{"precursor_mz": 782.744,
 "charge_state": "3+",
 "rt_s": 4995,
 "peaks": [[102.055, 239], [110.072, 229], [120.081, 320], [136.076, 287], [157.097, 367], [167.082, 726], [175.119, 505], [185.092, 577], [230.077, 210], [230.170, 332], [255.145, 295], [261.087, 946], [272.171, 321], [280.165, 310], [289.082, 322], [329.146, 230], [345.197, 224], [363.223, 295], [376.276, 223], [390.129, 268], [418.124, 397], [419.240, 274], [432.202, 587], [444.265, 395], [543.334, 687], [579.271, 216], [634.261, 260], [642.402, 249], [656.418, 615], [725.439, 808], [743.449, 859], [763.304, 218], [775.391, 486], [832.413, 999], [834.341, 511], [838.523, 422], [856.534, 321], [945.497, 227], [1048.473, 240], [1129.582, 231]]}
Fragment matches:
175.119 → y1 +R
272.171 → y2 +P
432.202 → y3 +C[+57.0215]
634.261 → y5 +SN[+0.9840]
763.304 → y6 +E
834.341 → y7 +A
1048.473 → y9 +TI
345.197 → b1 +[+229.1629]-D
444.265 → b2 +V
543.334 → b3 +V
656.418 → b4 +L
743.449 → b5 +S
856.534 → b6 +I
255.145 → y2-NH3
725.439 → b5-H2O
838.523 → b6-H2O
230.077 → int ND
329.146 → int VND
102.055 → Imm-E
230.170 → tag ion
Suggested sequence: [+229.1629]-DVVLSIVNDLTIAESN[+0.9840]C[+57.0215]PR as its M+1 isotope - 0.80; or [+229.1629]-DVVLSIVN[+0.9840]DLTIAESN[+0.9840]C[+57.0215]PR - 0.05
The extra dalton could be deamidation or an isotope peak.
Organism: Homo sapiens

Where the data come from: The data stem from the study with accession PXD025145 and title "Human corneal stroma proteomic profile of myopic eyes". Sample organism: Homo sapiens. Sample details: run type: fraction series; material: corneal stroma tissue (surgical lenticule); clinical group: myopia; tmt channels: low myopia (3 pools) and high myopia (3 pools); fraction: fraction 5. Peptides were produced with trypsin as the protease. Instrument: Q Exactive, HCD.